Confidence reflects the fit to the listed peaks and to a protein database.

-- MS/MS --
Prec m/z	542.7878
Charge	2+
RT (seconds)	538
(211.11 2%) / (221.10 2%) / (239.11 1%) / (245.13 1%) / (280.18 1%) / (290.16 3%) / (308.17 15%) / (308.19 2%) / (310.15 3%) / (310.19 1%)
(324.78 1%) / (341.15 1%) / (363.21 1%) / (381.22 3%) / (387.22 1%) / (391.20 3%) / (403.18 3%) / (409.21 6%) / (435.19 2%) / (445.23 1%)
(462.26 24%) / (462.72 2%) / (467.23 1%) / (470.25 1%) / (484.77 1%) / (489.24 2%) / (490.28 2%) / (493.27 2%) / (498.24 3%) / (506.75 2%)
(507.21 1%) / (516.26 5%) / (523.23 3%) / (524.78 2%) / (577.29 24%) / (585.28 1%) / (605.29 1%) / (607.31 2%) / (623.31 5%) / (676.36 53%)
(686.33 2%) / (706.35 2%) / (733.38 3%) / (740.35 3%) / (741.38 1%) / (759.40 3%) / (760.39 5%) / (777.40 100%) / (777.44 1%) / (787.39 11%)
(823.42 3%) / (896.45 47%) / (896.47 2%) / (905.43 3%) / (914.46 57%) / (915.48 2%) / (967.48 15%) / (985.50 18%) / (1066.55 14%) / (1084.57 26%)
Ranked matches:
* VAHTVDSLSR, 0.99
Modified residues: none
Chemical formula: C45H77N15O16
Theoretical neutral mass: 1083.5673 Da
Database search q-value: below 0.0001
Species: Bos taurus
Residues whose order the peaks leave open: S7-L8, S9-R10
Peak assignments: y7 at 777.40; y8 at 914.46; y6 at 676.36; y8-H2O at 896.45; prec at 1084.57; y5 at 577.29; y4 at 462.26; y9 at 985.50; b3 at 308.17; y9-H2O at 967.48; b4 at 409.21; b6 at 623.31; y7-H2O at 759.40; internal TVDS at 403.18; b4-H2O at 391.20; internal AHT at 310.15; b3-H2O at 290.16; a4 at 381.22; b8 at 823.42; b5-H2O at 490.28; y4-NH3 at 445.23; internal HT at 239.11; b6-H2O at 605.29

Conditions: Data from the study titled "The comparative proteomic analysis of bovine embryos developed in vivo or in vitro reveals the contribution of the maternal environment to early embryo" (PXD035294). The origin of the sample is Bos taurus. For digestion, trypsin was used. Spectrometer: timsTOF.